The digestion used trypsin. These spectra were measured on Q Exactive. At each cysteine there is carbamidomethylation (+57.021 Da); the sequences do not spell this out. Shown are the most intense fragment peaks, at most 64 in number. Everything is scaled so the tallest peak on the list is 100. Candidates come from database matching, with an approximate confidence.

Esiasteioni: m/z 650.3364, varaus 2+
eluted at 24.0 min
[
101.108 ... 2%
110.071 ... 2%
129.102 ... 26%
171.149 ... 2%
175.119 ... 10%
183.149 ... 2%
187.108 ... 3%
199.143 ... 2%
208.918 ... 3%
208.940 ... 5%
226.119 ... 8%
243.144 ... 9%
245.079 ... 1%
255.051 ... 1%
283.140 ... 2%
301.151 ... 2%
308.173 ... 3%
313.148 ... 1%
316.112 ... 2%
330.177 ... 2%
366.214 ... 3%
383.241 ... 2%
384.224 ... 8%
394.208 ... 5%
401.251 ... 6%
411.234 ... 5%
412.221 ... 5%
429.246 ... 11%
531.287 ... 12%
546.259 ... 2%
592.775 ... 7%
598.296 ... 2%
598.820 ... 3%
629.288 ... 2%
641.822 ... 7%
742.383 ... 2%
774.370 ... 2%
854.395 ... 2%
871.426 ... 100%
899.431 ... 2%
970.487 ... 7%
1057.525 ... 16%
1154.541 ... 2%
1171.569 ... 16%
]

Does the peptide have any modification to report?
No reportable modification.

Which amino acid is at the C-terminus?
Arginine [R].

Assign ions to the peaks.
y1+ = 175.119 | y4+ = 531.287 | y6+ = 774.370 | y7+ = 871.426 | y8+ = 970.487 | y9+ = 1057.525 | y10+ = 1171.569 | b2+ = 243.144 | b3+ = 330.177 | b4+ = 429.246 | y5-NH3+ = 629.288 | y7-NH3+ = 854.395 | y10-NH3+ = 1154.541 | b2-NH3+ = 226.119 | b3-NH3+ = 313.148 | b4-H2O+ = 411.234 | b4-NH3+ = 412.221 | a1+ = 101.108 | a4+ = 401.251 | prec-NH3++ = 641.822 | internal SV = 187.108 | internal NSV-H2O = 283.140 | internal NSV = 301.151

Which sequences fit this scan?
KNSVPQDNIER 0.99

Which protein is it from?
Probable transcriptional regulatory protein RAM_27020 (RAM_27020, A0A9R0P080), residues 60 to 70.

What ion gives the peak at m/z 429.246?
m/z 429.246 corresponds to b4+, i.e. the first 4 residues (KNSV), charge 1+.